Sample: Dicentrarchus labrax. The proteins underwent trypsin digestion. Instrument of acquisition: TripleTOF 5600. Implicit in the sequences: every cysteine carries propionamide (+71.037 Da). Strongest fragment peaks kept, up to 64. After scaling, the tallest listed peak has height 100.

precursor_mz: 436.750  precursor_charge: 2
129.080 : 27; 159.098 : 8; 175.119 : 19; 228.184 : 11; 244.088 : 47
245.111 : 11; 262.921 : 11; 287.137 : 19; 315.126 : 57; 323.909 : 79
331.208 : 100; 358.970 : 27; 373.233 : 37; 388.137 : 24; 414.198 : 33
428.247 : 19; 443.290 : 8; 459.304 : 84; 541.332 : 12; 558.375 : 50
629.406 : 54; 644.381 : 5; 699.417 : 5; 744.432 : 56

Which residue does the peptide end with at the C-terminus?
Arginine (R).

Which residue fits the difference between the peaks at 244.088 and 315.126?
The spacing comes out at 71.038. That corresponds to alanine (A), residue mass 71.037.

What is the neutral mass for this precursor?
871.485 Da [(m/z − 1.00728) × 2].

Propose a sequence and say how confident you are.
GADAVKGVR, 99%

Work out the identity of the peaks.
175.119 is y1 | 244.088 is b3 | 287.137 is a4 | 315.126 is b4 | 331.208 is y3 | 414.198 is b5 | 459.304 is y4 | 558.375 is y5 | 629.406 is y6 | 744.432 is y7

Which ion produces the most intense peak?
Assignment for m/z 331.208: y3, i.e. the last 3 residues (GVR), charge 1+.

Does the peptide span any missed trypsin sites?
1 skipped, after K6.

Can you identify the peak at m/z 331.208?
At m/z 331.208 the ion is y3, which denotes the last 3 residues (GVR), charge 1+.